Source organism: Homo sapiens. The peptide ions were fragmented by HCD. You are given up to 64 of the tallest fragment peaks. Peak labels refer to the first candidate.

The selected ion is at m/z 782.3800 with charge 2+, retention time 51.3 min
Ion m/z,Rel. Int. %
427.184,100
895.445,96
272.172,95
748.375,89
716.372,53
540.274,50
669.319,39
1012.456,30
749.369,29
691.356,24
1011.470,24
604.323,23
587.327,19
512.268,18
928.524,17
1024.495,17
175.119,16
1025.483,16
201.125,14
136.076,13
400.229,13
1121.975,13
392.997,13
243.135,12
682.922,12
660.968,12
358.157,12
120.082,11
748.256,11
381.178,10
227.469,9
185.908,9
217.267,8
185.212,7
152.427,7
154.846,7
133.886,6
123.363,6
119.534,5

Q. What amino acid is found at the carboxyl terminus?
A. Arginine (R).

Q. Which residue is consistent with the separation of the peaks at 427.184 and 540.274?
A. Spacing 113.090 -> leucine or isoleucine (L/I), residue mass 113.084.

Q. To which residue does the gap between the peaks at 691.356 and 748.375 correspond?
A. The observed gap, 57.019, agrees with the residue mass of glycine (G), 57.021.

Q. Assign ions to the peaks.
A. 175.119 is y1 +R; 272.172 is y2 +P; 400.229 is y3 +Q; 604.323 is y5 +GF; 691.356 is y6 +S; 748.375 is y7 +G; 895.445 is y8 +F; 1024.495 is y9 +E; 427.184 is b4; 540.274 is b5 +L; 669.319 is b6 +E; 201.125 is SL internal; 243.135 is LE internal; 120.082 is Imm-F

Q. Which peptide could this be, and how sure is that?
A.
* [-17.0265]-QSLDLEFGSGFQPR | high, 99%

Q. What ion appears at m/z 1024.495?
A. m/z 1024.495 represents y9, namely the last 9 residues (EFGSGFQPR), charge 1+.

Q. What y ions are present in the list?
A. y1, y2, y3, y5, y6, y7, y8 and y9.

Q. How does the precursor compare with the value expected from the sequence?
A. The theoretical m/z is 782.3755, which gives an error of +5.7 ppm.

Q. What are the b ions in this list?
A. b4, b5 and b6.